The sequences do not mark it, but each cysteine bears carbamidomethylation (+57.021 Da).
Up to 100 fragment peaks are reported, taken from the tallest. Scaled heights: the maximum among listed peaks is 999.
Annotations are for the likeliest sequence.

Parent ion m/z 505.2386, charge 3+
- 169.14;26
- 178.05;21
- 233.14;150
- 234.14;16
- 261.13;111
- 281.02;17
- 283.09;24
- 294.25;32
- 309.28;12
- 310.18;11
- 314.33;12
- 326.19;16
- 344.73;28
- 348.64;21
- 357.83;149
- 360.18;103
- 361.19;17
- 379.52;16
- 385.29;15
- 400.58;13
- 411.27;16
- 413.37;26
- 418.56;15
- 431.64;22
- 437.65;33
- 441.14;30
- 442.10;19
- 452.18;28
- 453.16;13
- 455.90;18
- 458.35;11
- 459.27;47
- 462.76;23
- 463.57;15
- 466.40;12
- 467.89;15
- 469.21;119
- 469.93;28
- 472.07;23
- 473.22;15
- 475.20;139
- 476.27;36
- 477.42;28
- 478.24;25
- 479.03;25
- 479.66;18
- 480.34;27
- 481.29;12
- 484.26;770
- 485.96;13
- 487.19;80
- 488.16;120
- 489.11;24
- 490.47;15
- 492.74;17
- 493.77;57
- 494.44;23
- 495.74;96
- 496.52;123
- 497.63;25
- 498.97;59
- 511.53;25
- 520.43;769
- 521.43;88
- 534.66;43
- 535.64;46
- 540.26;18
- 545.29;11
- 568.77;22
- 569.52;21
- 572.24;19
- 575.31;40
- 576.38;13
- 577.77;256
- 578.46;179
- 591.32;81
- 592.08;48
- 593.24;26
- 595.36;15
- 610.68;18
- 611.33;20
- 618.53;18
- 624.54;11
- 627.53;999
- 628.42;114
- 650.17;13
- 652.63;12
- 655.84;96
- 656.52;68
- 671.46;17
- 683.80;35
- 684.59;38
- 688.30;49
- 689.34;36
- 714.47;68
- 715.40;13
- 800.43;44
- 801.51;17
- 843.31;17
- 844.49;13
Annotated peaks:
233.14  a2
261.13  b2
294.25  y2
357.83  y6²⁺
360.18  b3
361.19  b3 13C
475.20  b4
476.27  b4 13C
480.34  y4
520.43  y9²⁺
577.77  y10²⁺
627.53  y11²⁺
683.80  y12²⁺
714.47  y6
715.40  y6 13C
800.43  b7
801.51  b7 13C
Proposed sequence: M(+15.99)IVDPVEPHGEM(+15.99)K, 99%
Modifications: oxidation on M1 and oxidation on M12
Molecular formula: C64H104N16O22S2
Calculated monoisotopic mass: 1512.6953 Da
Organism: Homo sapiens
Precursor neutral mass: 1512.694 Da

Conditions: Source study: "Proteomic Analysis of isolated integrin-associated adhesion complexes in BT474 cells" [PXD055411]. The origin of the sample is Homo sapiens. Sample details: strain: BT474; material: isolated integrin-associated adhesion complexes. The mass spectrometer was LTQ FT. Fragment masses are of low resolution, good to about 0.5 m/z.